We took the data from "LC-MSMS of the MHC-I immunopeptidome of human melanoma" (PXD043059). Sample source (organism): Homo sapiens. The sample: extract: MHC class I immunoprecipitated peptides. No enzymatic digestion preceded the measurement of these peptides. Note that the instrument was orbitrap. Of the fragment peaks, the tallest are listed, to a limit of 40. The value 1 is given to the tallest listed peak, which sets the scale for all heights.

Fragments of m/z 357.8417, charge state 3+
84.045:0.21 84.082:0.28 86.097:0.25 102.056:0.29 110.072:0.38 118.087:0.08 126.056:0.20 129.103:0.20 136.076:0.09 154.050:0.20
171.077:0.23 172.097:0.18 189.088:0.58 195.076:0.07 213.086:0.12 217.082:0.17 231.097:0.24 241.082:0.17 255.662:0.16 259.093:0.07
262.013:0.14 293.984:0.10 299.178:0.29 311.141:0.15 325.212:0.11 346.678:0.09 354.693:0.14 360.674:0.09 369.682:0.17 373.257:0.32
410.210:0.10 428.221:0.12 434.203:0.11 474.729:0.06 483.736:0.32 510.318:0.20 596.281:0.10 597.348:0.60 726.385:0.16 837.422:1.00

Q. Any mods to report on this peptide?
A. No modification to report.

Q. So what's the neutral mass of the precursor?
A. Taking the proton mass 1.00728 off the m/z and then multiplying by 3 gives 1070.503 Da.

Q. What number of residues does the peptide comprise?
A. 9 amino acid residues.

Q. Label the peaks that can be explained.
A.
- immonium E-H2O, 84.045
- immonium E, 102.056
- immonium H, 110.072
- y1, 118.087
- a2, 189.088
- b2, 217.082
- internal EE-CO, 231.097
- internal EE-H2O, 241.082
- y4++, 255.662
- internal EE, 259.093
- y5++, 299.178
- y6-H2O++, 354.693
- y3, 373.257
- y7++, 428.221
- y8-H2O++, 483.736
- y4, 510.318
- y5, 597.348
- y6, 726.385
- y7-H2O, 837.422

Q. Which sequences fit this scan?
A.
  SEEESHRVV (confidence 0.99)